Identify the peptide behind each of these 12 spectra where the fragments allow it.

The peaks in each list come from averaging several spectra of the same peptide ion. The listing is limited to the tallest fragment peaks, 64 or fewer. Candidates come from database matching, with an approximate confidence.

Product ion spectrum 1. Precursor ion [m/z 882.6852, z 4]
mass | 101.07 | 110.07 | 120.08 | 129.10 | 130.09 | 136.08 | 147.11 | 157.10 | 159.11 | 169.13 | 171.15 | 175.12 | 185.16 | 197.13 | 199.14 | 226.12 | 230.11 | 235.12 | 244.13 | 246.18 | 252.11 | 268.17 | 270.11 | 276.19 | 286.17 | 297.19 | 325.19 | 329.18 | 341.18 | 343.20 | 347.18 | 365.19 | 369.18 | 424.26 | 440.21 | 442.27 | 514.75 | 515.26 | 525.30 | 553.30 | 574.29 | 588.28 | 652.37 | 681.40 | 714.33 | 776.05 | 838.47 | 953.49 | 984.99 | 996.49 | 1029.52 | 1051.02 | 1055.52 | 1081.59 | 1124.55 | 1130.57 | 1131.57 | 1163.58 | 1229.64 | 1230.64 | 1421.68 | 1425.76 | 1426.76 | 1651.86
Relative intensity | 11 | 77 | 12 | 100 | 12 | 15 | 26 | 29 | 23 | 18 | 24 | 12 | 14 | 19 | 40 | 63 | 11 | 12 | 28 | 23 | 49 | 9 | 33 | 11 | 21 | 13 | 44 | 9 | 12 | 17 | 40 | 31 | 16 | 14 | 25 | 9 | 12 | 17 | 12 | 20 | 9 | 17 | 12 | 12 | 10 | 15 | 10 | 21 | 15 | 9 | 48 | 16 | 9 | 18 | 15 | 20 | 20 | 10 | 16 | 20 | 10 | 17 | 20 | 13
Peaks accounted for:
* 147.11 = y1 +K
* 246.18 = y2 +V
* 652.37 = y6
* 838.47 = y8 +SV
* 953.49 = y9 +D
* 1081.59 = y10 +K
* 984.99 = y20^2+
* 252.11 = b2 +HN
* 365.19 = b3 +L
* 714.33 = b6 +PHN[+0.9840]
* 129.10 = y1-18
* 130.09 = y1-17
* 347.18 = b3-18
* 325.19 = internal-NLP
* 101.07 = imm Q
* 110.07 = imm H
* 120.08 = imm F
* 136.08 = imm Y
First choice: HNLPHN[+0.9840]SLN[+0.9840]FVFHGGSGSTAQEIKDSVSYGVVK, fairly confident
Matched intensity: 39%
Order taken from the database: H1-N2, P4-N6, S7-H13, G14-I23, S26-V27, S28-V31

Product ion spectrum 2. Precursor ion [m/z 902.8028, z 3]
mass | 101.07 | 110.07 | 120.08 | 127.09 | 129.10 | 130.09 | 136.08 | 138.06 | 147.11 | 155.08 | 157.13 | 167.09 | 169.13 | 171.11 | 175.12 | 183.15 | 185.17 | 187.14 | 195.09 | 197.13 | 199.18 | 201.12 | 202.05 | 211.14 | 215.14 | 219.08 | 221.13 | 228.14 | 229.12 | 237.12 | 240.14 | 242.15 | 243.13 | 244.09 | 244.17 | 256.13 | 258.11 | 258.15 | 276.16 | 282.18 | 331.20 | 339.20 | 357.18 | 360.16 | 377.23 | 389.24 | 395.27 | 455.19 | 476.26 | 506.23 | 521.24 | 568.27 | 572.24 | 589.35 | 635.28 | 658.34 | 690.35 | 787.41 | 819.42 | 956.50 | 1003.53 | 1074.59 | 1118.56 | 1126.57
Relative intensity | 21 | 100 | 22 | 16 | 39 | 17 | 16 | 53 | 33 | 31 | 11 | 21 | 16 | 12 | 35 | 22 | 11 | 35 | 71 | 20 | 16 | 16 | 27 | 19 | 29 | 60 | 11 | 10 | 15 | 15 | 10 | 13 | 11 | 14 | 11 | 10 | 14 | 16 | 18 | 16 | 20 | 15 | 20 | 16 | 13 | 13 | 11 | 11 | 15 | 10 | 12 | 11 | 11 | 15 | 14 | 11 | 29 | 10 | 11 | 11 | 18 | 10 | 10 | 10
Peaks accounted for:
* 147.11 = y1 +K
* 276.16 = y2 +E
* 389.24 = y3 +L
* 195.09 = b2 +HG
* 476.26 = b5 +PLA
* 589.35 = b6 +L
* 1003.53 = b10
* 129.10 = y1-18
* 130.09 = y1-17
* 258.15 = y2-18
* 167.09 = a2
* 282.18 = internal-PLA
* 339.20 = internal-GPLA
* 395.27 = internal-PLAL
* 110.07 = imm H
First choice: HGPLALIDADMPVIVVAPNNELLEK with a potassium ion in place of a proton (+37.956 Da) (unlocalised), fairly confident

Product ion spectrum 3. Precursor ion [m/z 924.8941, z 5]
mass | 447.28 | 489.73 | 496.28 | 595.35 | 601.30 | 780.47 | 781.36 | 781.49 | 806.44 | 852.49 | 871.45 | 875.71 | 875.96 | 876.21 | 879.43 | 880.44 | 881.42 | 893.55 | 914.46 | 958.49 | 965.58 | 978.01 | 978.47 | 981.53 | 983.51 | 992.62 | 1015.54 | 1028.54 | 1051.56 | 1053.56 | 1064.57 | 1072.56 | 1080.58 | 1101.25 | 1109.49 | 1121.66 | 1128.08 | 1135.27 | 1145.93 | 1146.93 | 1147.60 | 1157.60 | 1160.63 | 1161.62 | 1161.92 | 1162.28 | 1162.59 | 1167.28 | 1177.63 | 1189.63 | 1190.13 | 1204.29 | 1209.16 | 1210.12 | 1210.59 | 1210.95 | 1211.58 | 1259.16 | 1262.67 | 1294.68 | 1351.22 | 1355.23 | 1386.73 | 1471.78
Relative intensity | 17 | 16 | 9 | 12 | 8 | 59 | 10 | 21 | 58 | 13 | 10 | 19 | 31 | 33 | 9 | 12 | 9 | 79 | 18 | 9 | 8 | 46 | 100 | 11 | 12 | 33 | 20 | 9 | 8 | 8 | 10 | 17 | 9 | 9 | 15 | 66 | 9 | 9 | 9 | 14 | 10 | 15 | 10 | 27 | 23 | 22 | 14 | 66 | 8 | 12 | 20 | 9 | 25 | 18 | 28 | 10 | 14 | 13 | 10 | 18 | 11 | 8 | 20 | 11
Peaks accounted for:
* 881.42 = y7
* 978.47 = y8 +P
* 489.73 = y8^2+
* 1109.49 = y9 +M
* 1128.08 = y20^2+
* 1177.63 = y21^2+ +V
* 1259.16 = y22^2+ +Y
* 1294.68 = y23^2+ +A
* 1351.22 = y24^2+ +L
* 1386.73 = y25^2+ +A
* 1471.78 = y27^2+ +GI
* 981.53 = y27^3+
* 1101.25 = y31^3+
* 1167.28 = y33^3+ +PT
* 780.47 = b8
* 893.55 = b9 +L
* 447.28 = b9^2+
* 992.62 = b10 +V
* 1121.66 = b11 +E
* 914.46 = y8-64
* 1262.67 = y23-64^2+
* 496.28 = internal-PGVEL
* 595.35 = internal-PGVELV
* 781.49 = b8 isotope
First choice: GVLKPGVELVEPTSGNTGIALAYVAAARGYKLTLTMPETM[+15.9949]SIER, fairly confident
Matched intensity: 49%
Order taken from the database: G1-E8, P12-T13, S14-T17, G18-I19, A25-T35, E38-R44

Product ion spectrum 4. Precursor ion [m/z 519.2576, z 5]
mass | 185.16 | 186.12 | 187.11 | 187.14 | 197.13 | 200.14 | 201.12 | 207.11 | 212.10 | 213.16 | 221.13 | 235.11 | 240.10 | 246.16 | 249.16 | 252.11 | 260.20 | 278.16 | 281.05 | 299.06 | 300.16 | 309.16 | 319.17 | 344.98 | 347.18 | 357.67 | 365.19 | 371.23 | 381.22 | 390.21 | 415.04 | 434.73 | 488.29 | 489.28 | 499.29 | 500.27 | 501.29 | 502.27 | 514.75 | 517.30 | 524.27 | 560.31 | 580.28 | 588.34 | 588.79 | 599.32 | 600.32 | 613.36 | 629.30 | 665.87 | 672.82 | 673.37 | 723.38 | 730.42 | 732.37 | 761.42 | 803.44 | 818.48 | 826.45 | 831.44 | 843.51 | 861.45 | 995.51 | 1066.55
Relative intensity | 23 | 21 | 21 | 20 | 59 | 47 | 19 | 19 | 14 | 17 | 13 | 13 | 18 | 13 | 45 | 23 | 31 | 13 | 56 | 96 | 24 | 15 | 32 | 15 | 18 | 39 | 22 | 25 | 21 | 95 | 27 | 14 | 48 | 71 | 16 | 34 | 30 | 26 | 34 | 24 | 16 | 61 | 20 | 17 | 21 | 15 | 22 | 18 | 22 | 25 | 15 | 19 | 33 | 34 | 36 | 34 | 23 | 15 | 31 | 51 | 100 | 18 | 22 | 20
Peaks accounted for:
* 260.20 = y2 +IK
* 517.30 = y4 +QE
* 588.34 = y5 +A
* 252.11 = b2 +HN
* 365.19 = b3 +L
* 599.32 = b5 +PH
* 300.16 = b5^2+
* 357.67 = b6^2+ +N[+0.9840]
* 514.75 = b9^2+ +SLN
* 371.23 = y3-18
* 499.29 = y4-18
* 500.27 = y4-17
* 347.18 = b3-18
* 629.30 = b11-17^2+
First choice: HNLPHN[+0.9840]SLNFVFHGGSGSTAQEIK, leaning or HNLPHNSLN[+0.9840]FVFHGGSGSTAQEIK, doubtful

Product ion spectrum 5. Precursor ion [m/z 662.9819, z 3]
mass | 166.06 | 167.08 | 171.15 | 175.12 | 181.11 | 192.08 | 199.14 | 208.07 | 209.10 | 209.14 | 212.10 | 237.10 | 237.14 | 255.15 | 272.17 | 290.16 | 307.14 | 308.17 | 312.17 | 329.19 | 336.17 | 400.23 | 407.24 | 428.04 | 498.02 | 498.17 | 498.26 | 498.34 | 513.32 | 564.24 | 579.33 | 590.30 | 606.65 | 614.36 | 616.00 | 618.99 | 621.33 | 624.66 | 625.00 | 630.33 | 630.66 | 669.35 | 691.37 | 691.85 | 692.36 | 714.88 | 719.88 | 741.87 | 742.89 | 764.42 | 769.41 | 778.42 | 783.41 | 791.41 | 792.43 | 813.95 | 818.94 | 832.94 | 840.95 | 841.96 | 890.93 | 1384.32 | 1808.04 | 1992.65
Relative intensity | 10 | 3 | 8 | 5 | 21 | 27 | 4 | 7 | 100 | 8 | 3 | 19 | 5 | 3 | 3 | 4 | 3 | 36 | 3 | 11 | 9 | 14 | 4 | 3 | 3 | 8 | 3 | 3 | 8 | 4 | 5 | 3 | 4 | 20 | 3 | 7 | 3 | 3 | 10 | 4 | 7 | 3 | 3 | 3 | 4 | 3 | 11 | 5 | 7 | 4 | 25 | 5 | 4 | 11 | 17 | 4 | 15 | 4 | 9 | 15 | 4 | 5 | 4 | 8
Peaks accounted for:
* 175.12 = y1 +R
* 272.17 = y2 +P
* 329.19 = y3 +G
* 400.23 = y4 +A
* 513.32 = y5 +L
* 614.36 = y6 +T
* 209.10 = b2 +HA
* 255.15 = y2-17
* 312.17 = y3-17
* 181.11 = a2
* 630.33 = p-98^3+
* 308.17 = internal-AHV
* 407.24 = internal-AHVV
* 630.66 = p-98^3+ isotope
First choice: HAHVVTTTT[+79.9663]H[+79.9663]KTLAGPR, doubtful or HAHVVTTT[+79.9663]TH[+79.9663]KTLAGPR, doubtful or HAHVVT[+79.9663]TTTH[+79.9663]KTLAGPR, doubtful or HAHVVTT[+79.9663]TTH[+79.9663]KTLAGPR, doubtful

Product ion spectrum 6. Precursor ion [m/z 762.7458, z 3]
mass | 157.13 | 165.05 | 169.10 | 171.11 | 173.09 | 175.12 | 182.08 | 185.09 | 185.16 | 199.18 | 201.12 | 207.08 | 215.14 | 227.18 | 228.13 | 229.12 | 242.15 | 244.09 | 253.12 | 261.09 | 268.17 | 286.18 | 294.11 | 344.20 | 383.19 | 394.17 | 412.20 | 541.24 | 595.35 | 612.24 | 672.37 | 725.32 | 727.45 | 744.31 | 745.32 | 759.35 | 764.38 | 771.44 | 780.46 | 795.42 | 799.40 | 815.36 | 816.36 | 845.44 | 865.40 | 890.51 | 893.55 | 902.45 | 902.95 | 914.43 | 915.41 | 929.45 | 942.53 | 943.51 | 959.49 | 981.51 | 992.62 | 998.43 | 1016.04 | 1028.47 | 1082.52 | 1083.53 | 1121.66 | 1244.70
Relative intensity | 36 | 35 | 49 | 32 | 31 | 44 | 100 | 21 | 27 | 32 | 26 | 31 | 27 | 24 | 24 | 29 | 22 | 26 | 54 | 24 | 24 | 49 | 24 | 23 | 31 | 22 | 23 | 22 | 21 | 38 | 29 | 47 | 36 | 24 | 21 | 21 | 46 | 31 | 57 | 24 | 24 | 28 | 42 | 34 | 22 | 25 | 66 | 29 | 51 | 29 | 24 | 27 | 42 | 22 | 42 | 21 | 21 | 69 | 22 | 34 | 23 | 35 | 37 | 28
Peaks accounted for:
* 182.08 = y1 +Y
* 253.12 = y2 +A
* 780.46 = b8
* 893.55 = b9 +L
* 992.62 = b10 +V
* 1121.66 = b11 +E
* 268.17 = b6-17^2+
First choice: GVLKPGVELVEPTSGN[+0.9840]TGIALAY, fairly confident
Matched intensity: 17%
Order taken from the database: G1-E8, P12-L21

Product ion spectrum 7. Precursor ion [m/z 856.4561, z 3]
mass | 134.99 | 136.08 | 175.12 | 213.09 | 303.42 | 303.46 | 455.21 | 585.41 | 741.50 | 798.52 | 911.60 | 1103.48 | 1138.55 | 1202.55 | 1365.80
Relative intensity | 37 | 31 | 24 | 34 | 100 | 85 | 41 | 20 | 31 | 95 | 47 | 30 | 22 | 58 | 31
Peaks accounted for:
* 175.12 = y1 +R
* 585.41 = y5
* 741.50 = y7 +GV
* 798.52 = y8 +G
* 911.60 = y9 +L
* 1365.80 = y13
* 1103.48 = b10
* 1202.55 = b11 +V
* 1138.55 = b11-64
* 213.09 = internal-PD
* 455.21 = internal-PDLE
* 136.08 = imm Y
First choice: GLYAHM[+15.9949]LN[+0.9840]GEVPDLELGGVLIALR, fairly confident
Matched intensity: 68%
Order taken from the database: G1-E10, P12-E15, G18-V19, L20-L23

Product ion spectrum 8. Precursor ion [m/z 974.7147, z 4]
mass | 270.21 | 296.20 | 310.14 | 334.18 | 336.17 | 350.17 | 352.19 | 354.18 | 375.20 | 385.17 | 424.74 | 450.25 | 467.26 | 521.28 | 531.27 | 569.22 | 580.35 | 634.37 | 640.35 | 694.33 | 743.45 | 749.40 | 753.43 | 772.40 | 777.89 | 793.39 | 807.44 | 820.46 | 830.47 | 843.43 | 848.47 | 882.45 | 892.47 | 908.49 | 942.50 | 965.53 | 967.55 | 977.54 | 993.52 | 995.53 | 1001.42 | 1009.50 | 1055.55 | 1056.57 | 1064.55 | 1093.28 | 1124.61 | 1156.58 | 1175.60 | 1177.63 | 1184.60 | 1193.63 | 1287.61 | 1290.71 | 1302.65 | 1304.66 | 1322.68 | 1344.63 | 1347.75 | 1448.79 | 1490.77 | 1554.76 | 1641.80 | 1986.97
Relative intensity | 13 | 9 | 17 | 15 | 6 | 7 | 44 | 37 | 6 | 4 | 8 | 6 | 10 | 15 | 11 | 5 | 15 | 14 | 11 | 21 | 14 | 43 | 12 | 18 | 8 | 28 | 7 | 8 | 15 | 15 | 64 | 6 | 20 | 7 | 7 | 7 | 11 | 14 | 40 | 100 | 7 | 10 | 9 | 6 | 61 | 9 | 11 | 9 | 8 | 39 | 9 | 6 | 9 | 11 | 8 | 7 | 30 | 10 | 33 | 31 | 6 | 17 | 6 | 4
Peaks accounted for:
* 354.18 = y3 +TPH
* 467.26 = y4 +L
* 580.35 = y5 +L
* 450.25 = b5
* 521.28 = b6 +A
* 634.37 = b7 +I
* 749.40 = b8 +D
* 375.20 = b8^2+
* 848.47 = b9 +V
* 424.74 = b9^2+
* 995.53 = b10 +F
* 1193.63 = b12 +PT
* 1322.68 = b13 +E
* 1490.77 = b15 +PA
* 336.17 = y3-18
* 1304.66 = b13-18
* 820.46 = a9
* 967.55 = a10
* 385.17 = internal-PATN[+0.9840]
First choice: HLAGAAIDVFPTEPATN[+0.9840]SDPFTSPLC[+57.0215]EFDN[+0.9840]VLLTPH, fairly confident
Matched intensity: 37%
Order taken from the database: H1-A5, P11-T12, P14-A15, T16-V31, T34-H36

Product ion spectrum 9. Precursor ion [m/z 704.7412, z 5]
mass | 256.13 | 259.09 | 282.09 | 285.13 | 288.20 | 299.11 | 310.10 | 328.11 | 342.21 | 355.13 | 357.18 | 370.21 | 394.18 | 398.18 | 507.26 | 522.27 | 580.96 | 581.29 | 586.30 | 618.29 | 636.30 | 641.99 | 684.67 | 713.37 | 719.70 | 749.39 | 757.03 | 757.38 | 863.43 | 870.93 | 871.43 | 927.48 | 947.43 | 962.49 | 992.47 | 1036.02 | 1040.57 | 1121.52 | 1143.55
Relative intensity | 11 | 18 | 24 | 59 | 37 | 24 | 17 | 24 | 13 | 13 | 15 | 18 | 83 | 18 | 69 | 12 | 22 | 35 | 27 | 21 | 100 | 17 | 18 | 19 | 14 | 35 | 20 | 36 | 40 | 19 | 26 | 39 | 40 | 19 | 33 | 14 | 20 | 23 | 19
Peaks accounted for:
* 394.18 = y3 +C[+57.0215]SK
* 507.26 = y4 +I
* 636.30 = y5 +E
* 749.39 = y6 +I
* 1121.52 = y9 +QEN[+0.9840]
* 285.13 = b2 +HF
* 713.37 = b7
* 870.93 = b16^2+
* 580.96 = b16^3+
* 927.48 = b17^2+ +L
* 1143.55 = b21^2+
* 618.29 = y5-18
* 259.09 = internal-EE
* 581.29 = b16^3+ isotope
* 871.43 = b16^2+ isotope
First choice: HFAATGKPLFSSHMIDLSEESLQEN[+0.9840]IEIC[+57.0215]SK, fairly confident or HFAATGKPLFSSHMIDLSEESLQ[+0.9840]ENIEIC[+57.0215]SK, doubtful
Matched intensity: 53%
Order taken from the database: H1-F2, A3-K7, P8-D16, S18-S21, Q23-N25, C29-K31

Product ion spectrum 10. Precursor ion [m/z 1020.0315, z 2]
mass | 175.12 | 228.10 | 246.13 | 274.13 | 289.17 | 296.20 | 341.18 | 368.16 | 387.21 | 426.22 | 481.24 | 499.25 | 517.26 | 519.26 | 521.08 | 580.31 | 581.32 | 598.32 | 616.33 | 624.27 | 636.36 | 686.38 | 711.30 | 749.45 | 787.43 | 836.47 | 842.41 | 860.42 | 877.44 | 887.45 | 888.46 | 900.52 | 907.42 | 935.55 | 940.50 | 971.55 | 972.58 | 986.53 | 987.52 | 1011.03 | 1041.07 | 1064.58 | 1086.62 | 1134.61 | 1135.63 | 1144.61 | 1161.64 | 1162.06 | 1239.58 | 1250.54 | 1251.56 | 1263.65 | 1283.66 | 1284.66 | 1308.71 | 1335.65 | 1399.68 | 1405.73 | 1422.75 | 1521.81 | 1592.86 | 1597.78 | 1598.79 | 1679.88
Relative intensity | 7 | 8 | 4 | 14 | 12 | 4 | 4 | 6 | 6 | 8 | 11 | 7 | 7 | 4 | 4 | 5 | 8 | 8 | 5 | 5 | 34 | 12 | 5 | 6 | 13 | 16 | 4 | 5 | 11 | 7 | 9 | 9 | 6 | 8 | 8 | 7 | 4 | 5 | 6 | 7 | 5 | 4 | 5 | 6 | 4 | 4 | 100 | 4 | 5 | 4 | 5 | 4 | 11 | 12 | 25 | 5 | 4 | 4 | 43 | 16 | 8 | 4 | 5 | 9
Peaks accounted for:
* 426.22 = y4
* 636.36 = y6 +PL
* 749.45 = y7 +L
* 836.47 = y8 +S
* 935.55 = y9 +V
* 1064.58 = y10 +E
* 1161.64 = y11 +P
* 581.32 = y11^2+
* 1308.71 = y12 +F
* 517.26 = b6
* 616.33 = b7 +V
* 1144.61 = y11-17
* 1405.73 = y13-18
* 341.18 = b4-18
* 499.25 = b6-18
* 598.32 = b7-18
* 860.42 = b9-18
* 1011.03 = p-18^2+
First choice: GSTLSAVN[+0.9840]FPEVSLPLHGGR, confident
Matched intensity: 43%
Order taken from the database: G1-A6, P15-L16, H17-R20

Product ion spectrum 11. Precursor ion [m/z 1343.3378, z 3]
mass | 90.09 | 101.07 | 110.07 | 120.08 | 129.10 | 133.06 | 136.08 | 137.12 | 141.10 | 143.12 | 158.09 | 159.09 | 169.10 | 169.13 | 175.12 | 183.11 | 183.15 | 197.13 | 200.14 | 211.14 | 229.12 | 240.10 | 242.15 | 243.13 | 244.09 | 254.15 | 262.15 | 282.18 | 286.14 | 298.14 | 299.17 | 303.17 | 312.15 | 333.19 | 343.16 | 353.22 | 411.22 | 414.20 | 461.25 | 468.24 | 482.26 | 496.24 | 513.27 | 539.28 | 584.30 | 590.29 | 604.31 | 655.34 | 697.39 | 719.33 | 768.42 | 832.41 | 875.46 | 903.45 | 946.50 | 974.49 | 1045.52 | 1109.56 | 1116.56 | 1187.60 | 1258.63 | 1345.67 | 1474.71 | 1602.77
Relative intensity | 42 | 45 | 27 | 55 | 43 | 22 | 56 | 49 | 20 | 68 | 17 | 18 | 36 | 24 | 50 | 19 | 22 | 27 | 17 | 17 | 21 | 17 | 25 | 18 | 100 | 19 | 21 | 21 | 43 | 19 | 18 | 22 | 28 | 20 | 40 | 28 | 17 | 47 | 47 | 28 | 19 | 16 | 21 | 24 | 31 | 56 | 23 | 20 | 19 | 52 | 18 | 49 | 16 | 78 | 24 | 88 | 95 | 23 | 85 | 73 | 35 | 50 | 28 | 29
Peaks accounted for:
* 175.12 = y1 +R
* 262.15 = y2 +S
* 333.19 = y3 +A
* 461.25 = y4 +Q
* 590.29 = y5 +E
* 719.33 = y6 +E
* 832.41 = y7 +L
* 903.45 = y8 +A
* 974.49 = y9 +A
* 1045.52 = y10 +A
* 1116.56 = y11 +A
* 1187.60 = y12 +A
* 1258.63 = y13 +A
* 1345.67 = y14 +S
* 1474.71 = y15 +E
* 1602.77 = y16 +Q
* 286.14 = b3 +GID
* 414.20 = b4 +Q
* 513.27 = b5 +V
* 584.30 = b6 +A
* 697.39 = b7 +L
* 768.42 = b8 +A
* 158.09 = y1-17
* 496.24 = b5-17
* 143.12 = a2
* 229.12 = internal-ID
* 243.13 = internal-LE
* 244.09 = internal-DQ
* 299.17 = internal-QVA
* 343.16 = internal-DQV
* 101.07 = imm Q
First choice: GIDQVALAVSEMDRVTQQNASLVQESAAAAAALEEQASR, confident
Matched intensity: 61%
Order taken from the database: G1-D3, V9-V23

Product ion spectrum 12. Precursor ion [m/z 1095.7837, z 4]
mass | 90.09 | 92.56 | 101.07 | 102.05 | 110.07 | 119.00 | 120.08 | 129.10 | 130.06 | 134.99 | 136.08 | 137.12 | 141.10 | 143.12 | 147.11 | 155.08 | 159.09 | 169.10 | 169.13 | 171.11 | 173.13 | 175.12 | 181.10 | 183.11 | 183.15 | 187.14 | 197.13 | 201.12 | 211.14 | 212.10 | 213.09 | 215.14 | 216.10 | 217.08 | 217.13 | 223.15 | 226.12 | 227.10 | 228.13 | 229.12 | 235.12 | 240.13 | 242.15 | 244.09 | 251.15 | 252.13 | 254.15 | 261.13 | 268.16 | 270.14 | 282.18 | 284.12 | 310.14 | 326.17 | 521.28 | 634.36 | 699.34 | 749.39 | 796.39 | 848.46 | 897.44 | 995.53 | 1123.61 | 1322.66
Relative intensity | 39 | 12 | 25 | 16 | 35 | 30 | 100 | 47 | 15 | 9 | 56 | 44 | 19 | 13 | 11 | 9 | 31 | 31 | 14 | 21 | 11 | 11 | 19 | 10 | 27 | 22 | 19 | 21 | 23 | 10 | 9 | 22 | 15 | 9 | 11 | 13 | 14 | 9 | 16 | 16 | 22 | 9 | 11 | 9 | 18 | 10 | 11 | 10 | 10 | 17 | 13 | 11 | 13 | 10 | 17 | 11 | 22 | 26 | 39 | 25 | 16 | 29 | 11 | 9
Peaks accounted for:
* 699.34 = y7
* 796.39 = y8 +P
* 897.44 = y9 +T
* 1123.61 = y11 +LL
* 251.15 = b2 +HL
* 521.28 = b6
* 634.36 = b7 +I
* 749.39 = b8 +D
* 848.46 = b9 +V
* 995.53 = b10 +F
* 1322.66 = b13 +PTE
* 223.15 = a2
* 228.13 = internal-IGG
* 242.15 = internal-LAG
* 252.13 = internal-PAT-18
* 270.14 = internal-PAT
* 101.07 = imm Q
* 102.05 = imm E
* 110.07 = imm H
* 120.08 = imm F
First choice: HLAGAAIDVFPTEPATNSDPFTSPLCEFDNVLLTPHIGGSTQ, fairly confident
Matched intensity: 37%
Order taken from the database: H1-L2, A3-A6, P11-E13, P14-V31, H36-Q42

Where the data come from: The sample analysed here came from Escherichia coli. Fragmentation technique: HCD.